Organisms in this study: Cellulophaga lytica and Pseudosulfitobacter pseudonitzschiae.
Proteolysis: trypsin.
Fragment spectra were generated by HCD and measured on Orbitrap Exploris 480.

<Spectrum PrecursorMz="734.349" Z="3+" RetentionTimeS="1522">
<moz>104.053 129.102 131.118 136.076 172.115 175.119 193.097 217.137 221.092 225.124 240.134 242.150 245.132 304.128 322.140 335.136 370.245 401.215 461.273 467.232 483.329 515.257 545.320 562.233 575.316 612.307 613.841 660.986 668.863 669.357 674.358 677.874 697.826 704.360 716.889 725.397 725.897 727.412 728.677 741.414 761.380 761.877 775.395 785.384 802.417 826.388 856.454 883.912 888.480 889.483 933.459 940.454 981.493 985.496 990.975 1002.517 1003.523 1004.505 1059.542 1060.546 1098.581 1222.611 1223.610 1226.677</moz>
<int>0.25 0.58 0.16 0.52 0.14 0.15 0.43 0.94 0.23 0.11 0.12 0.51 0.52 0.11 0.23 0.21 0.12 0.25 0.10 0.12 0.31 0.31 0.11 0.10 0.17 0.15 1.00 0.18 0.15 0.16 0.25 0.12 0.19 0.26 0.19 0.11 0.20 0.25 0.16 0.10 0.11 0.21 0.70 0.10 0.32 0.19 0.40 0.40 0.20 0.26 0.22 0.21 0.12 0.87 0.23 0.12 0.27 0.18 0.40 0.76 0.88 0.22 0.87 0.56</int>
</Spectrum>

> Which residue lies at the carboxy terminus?
Residue: arginine (R).

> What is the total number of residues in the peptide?
It contains 19 residues.

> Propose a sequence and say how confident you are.
* GYTLDEKGFDAAMQEQKNR: 99%

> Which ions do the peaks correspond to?
mz,ion
136.076,immonium Y
193.097,a2
883.912,y15^2
802.417,y6
674.358,y5
104.053,immonium M
990.975,y17^2
221.092,b2
322.140,b3
933.459,y7
940.454,y16^2
761.877,y13^2
697.826,y12^2
826.388,y14^2
1004.505,y8
660.986,y17^3
728.677,p-NH3^3
175.119,y1
467.232,y7^2
545.320,y4
304.128,b3-H2O
785.384,y6-NH3
Probable co-eluting peptide: LQKLEELVNPER (2+), giving b2 242.150, b3 370.245, y3 401.215, b4 483.329, y4 515.257, y6 727.412, b6 741.414, y7 856.454, y8 985.496, y9 1098.581, y10 1226.677